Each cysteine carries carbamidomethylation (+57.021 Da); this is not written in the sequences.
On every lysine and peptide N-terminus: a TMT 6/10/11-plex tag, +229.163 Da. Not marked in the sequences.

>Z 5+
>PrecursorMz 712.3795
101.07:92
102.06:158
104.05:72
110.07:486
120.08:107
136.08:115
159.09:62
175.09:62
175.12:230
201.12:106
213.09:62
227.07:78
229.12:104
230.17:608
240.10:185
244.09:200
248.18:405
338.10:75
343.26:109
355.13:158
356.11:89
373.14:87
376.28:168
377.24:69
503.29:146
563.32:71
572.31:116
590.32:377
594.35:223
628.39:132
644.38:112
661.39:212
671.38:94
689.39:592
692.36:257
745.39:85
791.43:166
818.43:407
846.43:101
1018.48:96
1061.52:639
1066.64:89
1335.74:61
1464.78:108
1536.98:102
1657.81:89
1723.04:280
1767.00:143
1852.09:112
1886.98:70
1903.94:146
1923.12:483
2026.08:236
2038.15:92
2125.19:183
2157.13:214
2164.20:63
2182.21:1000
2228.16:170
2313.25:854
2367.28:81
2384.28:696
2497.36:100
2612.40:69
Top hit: LCSVEQDLAMGSDAEGEKIKDSMK (0.99)
Modified residues: only the fixed ones | Cleavages seen: 19 of 23 | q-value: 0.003 | Protein: Syntaxin-binding protein 2 (STXBP2, Q15833) | Position in protein: 364-387 | Protein's organism: Homo sapiens | Measured neutral mass: 3556.861 Da | Order not fixed by the main ion series: G16-E17, K18-I19, K20-D21, S22-M23
Peak identities: 376.28 [y1]; 594.35 [y3]; 1066.64 [y5]; 1536.98 [y7]; 1723.04 [y9]; 1852.09 [y10]; 1923.12 [y11]; 2038.15 [y12]; 2125.19 [y13]; 2182.21 [y14]; 2313.25 [y15]; 2384.28 [y16]; 2497.36 [y17]; 2612.40 [y18]; 343.26 [b1]; 503.29 [b2]; 590.32 [b3]; 689.39 [b4]; 818.43 [b5]; 1061.52 [b7]; 2164.20 [y14-H2O]; 572.31 [b3-H2O]; 671.38 [b4-H2O]; 661.39 [a4]; 201.12 [int VE-CO]; 229.12 [int VE]; 244.09 [int QD]; 355.13 [int EQD-H2O]; 373.14 [int EQD]; 101.07 [Q immonium]; 102.06 [E immonium]; 104.05 [M immonium]; 230.17 [whole tag]

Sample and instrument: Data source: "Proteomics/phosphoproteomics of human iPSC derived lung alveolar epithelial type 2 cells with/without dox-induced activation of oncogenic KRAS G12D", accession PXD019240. Sample from Homo sapiens. Sample conditions: strain: iPSC line with NKX2-1 GFP and SFTPC tdTomato reporters; material: iPSC-derived alveolar epithelial type 2 cells; genotype: doxycycline-inducible KRAS G12D in AAVS1; extract: whole proteome; tmt mix: doxycycline vs vehicle. Digestion was done with trypsin. Mass spectrometer used: Q Exactive HF-X. These are deconvoluted peaks, so an ion of higher charge, the precursor included, can appear at its 1+ m/z.